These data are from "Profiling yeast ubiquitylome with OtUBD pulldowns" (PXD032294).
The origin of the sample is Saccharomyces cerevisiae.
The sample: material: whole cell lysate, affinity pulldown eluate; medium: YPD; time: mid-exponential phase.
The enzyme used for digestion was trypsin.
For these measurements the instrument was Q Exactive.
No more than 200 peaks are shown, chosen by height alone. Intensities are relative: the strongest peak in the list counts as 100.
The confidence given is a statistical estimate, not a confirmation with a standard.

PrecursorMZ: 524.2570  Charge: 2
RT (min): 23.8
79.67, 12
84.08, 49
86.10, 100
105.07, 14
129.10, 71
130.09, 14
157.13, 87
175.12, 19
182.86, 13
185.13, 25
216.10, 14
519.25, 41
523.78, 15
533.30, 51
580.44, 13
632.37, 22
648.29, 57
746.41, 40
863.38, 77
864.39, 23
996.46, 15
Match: ALSQEEQSR - 99%
Molecular formula: C41H70N14O18 | Calculated mass: 1046.4993 Da | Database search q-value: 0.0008 | Protein's organism: Saccharomyces cerevisiae | Neutral mass: 1046.499 Da | Residues whose order the peaks leave open: A1-L2, S3-Q4, E6-S8
What each peak is: [(86.10, "imm. L/I"), (157.13, "a2"), (175.12, "y1"), (185.13, "b2"), (216.10, "int. SQ"), (519.25, "y4"), (648.29, "y5"), (863.38, "y7"), (864.39, "y7 M+1")]